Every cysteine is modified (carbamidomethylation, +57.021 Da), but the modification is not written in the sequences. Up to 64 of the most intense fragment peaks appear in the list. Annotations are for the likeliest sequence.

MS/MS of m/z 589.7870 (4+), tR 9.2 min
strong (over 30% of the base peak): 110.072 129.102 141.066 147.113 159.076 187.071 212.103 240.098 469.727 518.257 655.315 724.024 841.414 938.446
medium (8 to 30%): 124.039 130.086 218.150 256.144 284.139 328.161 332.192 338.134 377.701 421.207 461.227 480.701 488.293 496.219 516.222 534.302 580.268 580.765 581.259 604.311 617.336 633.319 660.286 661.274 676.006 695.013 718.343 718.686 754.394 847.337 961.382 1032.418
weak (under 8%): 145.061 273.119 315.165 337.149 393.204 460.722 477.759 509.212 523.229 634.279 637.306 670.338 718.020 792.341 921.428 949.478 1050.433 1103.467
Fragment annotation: 488.293 [y4], 617.336 [y5 +E], 754.394 [y6 +H], 377.701 [y6^2+], 477.759 [y8^2+ +LS], 534.302 [y9^2+ +L], 604.311 [y15^3+], 949.478 [y16^2+ +S], 633.319 [y16^3+], 676.006 [y17^3+ +Q], 695.013 [y18^3+ +G], 724.024 [y19^3+ +S], 187.071 [b2 +GE], 159.076 [a2], 273.119 [int. SGQ], 110.072 [immonium H]
Candidate peptides:
1. GESGQSTNREQDLLSHEQKGR (0.99)
Bonds covered: 10 of 20; Protein match: Semenogelin-1 (SEMG1, P04279); Organism: Homo sapiens; Neutral mass: 2355.119 Da; Residues the ladder does not order: G1-E2, T7-D12, L14-S15, Q18-R21

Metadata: The material is from Homo sapiens. The sample: material: seminal plasma. The digesting enzyme was trypsin. These are HCD spectra.